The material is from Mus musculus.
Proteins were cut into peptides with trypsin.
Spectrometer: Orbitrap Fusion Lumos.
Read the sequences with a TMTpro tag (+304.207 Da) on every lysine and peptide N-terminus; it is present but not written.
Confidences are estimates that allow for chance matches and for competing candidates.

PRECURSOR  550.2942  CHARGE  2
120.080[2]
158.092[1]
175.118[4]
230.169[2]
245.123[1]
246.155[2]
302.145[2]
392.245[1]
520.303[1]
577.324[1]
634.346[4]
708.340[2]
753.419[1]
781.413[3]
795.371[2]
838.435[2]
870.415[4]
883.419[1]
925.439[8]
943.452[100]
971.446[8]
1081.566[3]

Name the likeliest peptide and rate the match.
SGAGGFGSR
Assignment confidence: 0.99

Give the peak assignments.
175.118 [y1], 634.346 [b5], 781.413 [b6], 838.435 [b7], 302.145 [y3-NH3], 708.340 [y8], 120.080 [imm. F], 245.123 [y2-NH3], 158.092 [y1-NH3], 392.245 [b1], 577.324 [b4], 753.419 [a6], 520.303 [b3]